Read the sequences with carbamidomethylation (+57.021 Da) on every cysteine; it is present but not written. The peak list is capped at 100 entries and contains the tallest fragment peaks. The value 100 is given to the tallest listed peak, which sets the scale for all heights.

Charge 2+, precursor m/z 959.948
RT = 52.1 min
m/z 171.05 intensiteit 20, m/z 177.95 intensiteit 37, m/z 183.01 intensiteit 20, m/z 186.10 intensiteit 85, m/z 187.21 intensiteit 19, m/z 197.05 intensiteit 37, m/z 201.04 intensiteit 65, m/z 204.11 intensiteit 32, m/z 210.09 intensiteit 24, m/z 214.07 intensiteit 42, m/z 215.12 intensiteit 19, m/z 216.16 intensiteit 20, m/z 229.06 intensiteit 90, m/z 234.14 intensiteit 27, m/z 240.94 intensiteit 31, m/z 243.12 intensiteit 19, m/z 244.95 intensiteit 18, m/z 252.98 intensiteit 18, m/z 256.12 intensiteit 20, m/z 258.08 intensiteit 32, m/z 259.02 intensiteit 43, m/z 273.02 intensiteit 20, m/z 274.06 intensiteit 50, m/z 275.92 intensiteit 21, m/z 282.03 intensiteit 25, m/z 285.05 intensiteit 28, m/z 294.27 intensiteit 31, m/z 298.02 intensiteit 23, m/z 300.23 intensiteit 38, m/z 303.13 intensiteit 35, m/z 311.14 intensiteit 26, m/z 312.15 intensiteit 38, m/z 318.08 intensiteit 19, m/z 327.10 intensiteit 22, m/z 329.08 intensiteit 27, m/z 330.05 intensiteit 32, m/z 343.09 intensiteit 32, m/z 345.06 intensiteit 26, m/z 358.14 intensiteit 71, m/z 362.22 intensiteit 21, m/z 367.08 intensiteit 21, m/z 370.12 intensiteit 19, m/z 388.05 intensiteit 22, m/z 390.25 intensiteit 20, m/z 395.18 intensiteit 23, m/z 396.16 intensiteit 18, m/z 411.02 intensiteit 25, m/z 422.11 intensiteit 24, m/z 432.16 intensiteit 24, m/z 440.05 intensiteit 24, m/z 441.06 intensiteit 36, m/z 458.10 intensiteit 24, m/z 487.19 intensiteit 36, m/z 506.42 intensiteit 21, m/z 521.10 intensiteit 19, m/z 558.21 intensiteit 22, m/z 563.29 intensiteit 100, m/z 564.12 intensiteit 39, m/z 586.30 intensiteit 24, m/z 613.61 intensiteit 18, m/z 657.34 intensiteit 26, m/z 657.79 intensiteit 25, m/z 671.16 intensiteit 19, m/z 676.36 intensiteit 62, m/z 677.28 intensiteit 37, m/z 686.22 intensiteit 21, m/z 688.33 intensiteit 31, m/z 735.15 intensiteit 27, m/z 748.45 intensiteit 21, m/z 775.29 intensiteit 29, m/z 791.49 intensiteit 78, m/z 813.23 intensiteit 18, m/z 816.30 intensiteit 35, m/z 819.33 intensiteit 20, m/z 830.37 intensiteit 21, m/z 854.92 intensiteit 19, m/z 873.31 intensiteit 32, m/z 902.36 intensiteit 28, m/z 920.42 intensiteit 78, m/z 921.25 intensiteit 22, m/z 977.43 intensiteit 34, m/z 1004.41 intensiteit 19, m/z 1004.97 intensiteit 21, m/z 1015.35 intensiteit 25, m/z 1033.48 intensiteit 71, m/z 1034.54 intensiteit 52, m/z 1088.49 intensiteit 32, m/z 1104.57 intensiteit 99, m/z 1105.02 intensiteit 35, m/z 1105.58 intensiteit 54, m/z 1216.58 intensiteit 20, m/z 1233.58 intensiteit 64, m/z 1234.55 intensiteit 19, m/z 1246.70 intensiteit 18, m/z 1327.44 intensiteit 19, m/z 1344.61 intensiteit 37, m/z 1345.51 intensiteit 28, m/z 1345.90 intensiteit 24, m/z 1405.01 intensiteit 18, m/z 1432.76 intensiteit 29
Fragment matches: 563.29 y6 | 1104.57 y11 | 229.06 b2 | 791.49 y8 | 920.42 y9 | 1033.48 y10 | 358.14 b3 | 201.04 a2 | 1233.58 y12 | 676.36 y7 | 1034.54 y10 iso1 | 564.12 y6 iso1 | 487.19 b4 | 330.05 a3 | 1432.76 y14 | 902.36 y9-H2O | 234.14 y2 | 432.16 y4-NH3 | 921.25 y9 iso1 | 558.21 b5 | 362.22 y3 | 686.22 b6 | 1216.58 y12-NH3 | 216.16 y2-H2O | 1234.55 y12 iso1
Best hit: VEEEAQEALEDLGGSQSK
P(correct): 99%
Modifications: none
Molecular formula: C78H127N21O35
Calculated mass: 1917.8803 Da
Bonds covered: 13 of 17
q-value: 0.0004

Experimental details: Digestion was done with trypsin. Which fragmentation method? HCD. The fragment scans are low resolution (about ±0.5 m/z).